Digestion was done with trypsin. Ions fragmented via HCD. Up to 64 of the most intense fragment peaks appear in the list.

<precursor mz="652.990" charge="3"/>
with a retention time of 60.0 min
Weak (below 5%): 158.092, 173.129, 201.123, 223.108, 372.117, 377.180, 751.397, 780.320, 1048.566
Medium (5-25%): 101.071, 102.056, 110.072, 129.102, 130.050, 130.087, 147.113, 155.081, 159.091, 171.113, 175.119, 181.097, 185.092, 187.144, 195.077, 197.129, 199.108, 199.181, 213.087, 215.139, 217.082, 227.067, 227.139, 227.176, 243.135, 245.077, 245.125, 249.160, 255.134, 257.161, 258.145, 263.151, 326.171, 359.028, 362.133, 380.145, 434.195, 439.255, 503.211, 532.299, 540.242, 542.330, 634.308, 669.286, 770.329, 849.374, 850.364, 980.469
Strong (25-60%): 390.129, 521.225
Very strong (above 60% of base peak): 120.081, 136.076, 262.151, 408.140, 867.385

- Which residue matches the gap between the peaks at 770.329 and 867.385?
  The spacing of 97.056 matches proline (P), whose residue mass is 97.053.

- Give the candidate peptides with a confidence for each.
  (+42.01)-DSYLILETLPTEYDSR
Confidence in the match: probable

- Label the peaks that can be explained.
  y(7) at 867.385; b(3) at 408.140; y(2) at 262.151; imm(Y) at 136.076; b(4) at 521.225; b(3)-H2O at 390.129; y(6) at 770.329; a(3) at 380.145; b(5) at 634.308; b(2)-H2O at 227.067; b(2) at 245.077; y(1) at 175.119; LI-CO internal at 199.181; LI internal at 227.176; LE internal at 243.135; y(5) at 669.286; y(7)-H2O at 849.374; y(4) at 540.242; imm(E) at 102.056; y(7)^2 at 434.195; a(2) at 217.082; TL-CO internal at 187.144; PT-CO internal at 171.113; TL internal at 215.139; TL-H2O internal at 197.129; y(7)-NH3 at 850.364; y(8) at 980.469; a(1) at 130.050; y(2)-NH3 at 245.125; b(4)-H2O at 503.211; PT internal at 199.108; PT-H2O internal at 181.097; y(1)-NH3 at 158.092; y(3) at 377.180

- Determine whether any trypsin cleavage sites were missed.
  Zero.

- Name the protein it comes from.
  26S proteasome regulatory subunit 6A (PSMC3, P17980), residues 156 to 171.

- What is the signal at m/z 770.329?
  m/z 770.329: y(6), the last 6 residues (TEYDSR), charge 1+.

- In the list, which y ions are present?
  y1, y2, y3, y4, y5, y6, y7 and y8.